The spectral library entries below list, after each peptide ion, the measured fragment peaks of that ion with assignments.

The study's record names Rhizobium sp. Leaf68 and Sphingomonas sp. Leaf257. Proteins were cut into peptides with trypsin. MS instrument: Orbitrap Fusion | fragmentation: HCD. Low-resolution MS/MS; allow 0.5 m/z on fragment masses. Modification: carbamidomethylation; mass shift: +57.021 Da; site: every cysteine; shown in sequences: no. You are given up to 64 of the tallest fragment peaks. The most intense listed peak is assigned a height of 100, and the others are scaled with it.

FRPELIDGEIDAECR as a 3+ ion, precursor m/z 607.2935
120.09 ... 6
129.10 ... 5
136.07 ... 4
157.05 ... 5
159.05 ... 4
173.07 ... 7
175.13 ... 8 y1
187.04 ... 9
197.14 ... 4
201.08 ... 5 b3++
227.13 ... 4
229.08 ... 9
284.11 ... 4
287.14 ... 9 b2-NH3
300.11 ... 4
302.11 ... 12
304.20 ... 10 b2
318.13 ... 6 y2-NH3
335.16 ... 24 y2
340.14 ... 4
364.80 ... 8
378.93 ... 5 b6++
382.14 ... 6 y6++
415.17 ... 4
436.31 ... 4 b7++
453.29 ... 6
464.25 ... 21 y3
465.21 ... 6 y3 iso1
502.35 ... 4
529.40 ... 7 b9++
530.28 ... 18 b4
531.35 ... 6 b4 iso1
535.25 ... 47 y4
536.23 ... 13 y4 iso1
568.28 ... 4
598.45 ... 5
615.54 ... 5
633.25 ... 5 y5-NH3
643.41 ... 45 b5 or b11++
644.43 ... 12
650.25 ... 100 y5
651.25 ... 26 y5 iso1
652.27 ... 4
704.43 ... 4
728.38 ... 8 a6
729.38 ... 5
745.28 ... 4 y6-H2O
756.46 ... 19 b6
757.51 ... 10 b6 iso1
760.98 ... 3
763.34 ... 34 y6
764.28 ... 11 y6 iso1
871.44 ... 16 b7
872.50 ... 8 b7 iso1
892.42 ... 4 y7
905.45 ... 3
928.53 ... 9 b8
929.54 ... 5 b8 iso1
949.47 ... 6 y8
950.44 ... 3 y8 iso1
1039.56 ... 5 b9-H2O
1057.54 ... 27 b9
1058.53 ... 12 b9 iso1
1064.48 ... 6 y9
Match probability: 0.99

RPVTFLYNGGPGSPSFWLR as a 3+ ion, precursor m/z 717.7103
120.12 ... 68 imm F
127.05 ... 11
136.11 ... 46 imm Y
155.01 ... 15
171.16 ... 9
172.05 ... 9
173.04 ... 8
175.12 ... 17 y1
185.15 ... 8
199.06 ... 11
218.11 ... 8
242.13 ... 15
278.12 ... 9
288.19 ... 10 y2
299.18 ... 8
403.18 ... 17
404.02 ... 17
437.82 ... 31
474.33 ... 16 y3
475.24 ... 21 y8++
506.16 ... 7
515.36 ... 11
516.21 ... 12
523.90 ... 53 y9++
524.97 ... 28
534.74 ... 8
541.58 ... 8
544.54 ... 10
545.37 ... 8
551.26 ... 9
588.36 ... 23
589.32 ... 12
601.40 ... 17 b5
621.41 ... 20 y4
679.37 ... 10
682.99 ... 9
686.40 ... 8
687.39 ... 24
688.41 ... 10
706.47 ... 19
708.48 ... 14 y5
711.97 ... 17 parent-H2O+++
714.49 ... 48 b6
715.42 ... 11 b6 iso1
726.52 ... 8
750.44 ... 13
805.46 ... 100 y6
806.49 ... 36 y6 iso1
849.52 ... 9 y15++ or a7
877.51 ... 22 b7
878.51 ... 11 b7 iso1
881.22 ... 12
892.46 ... 19 y7
893.41 ... 9 y7 iso1
894.50 ... 11
897.56 ... 9
916.71 ... 13
949.48 ... 21 y8
1046.59 ... 25 y9
1047.58 ... 11 y9 iso1
1048.51 ... 11 b9
1088.56 ... 9
1105.59 ... 16 b10
1106.62 ... 9 b10 iso1
Match probability: 0.99